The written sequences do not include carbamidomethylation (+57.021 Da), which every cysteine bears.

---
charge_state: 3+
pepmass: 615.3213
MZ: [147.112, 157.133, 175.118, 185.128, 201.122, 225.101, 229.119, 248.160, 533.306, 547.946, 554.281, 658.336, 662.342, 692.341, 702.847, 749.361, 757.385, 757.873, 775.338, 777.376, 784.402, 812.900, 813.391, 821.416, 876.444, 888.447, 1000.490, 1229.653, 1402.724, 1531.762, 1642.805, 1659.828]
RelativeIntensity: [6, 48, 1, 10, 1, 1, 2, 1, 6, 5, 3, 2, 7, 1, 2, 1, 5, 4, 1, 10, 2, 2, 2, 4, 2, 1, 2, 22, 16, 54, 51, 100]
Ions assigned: 147.112 is y1, 533.306 is y4, 662.342 is y5, 777.376 is y6, 876.444 is y7, 1402.724 is y11, 1531.762 is y12, 1659.828 is y13, 185.128 is b2, 757.385 is y12-H2O^2, 757.873 is y12-NH3^2, 1642.805 is y13-NH3, 821.416 is y13-H2O^2, 157.133 is a2, 201.122 is int EV-CO, 229.119 is int EV
Top hit: AIQELRQEVDETREK (confidence 0.99)
Modified residues: none
Molecular formula: C76H130N24O29
Calculated monoisotopic mass: 1842.9436 Da
Mass error: -0.8 ppm
Cleavages seen: 8 of 14
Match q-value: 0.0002
Observed mass: 1842.942 Da
Residues the ladder does not order: A1-I2, L5-E8, T12-E14

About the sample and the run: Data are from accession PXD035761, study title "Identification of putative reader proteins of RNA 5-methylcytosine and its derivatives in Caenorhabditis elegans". Taxon: Caenorhabditis elegans. Conditions of this sample: material: whole worm lysate, RNA bait pulldown; time: gravid adult; medium: NGM plates with E. coli HB101. The proteins underwent trypsin digestion. The spectra were recorded on Q Exactive. Fragments with a clear isotope pattern were recalculated as singly charged ions.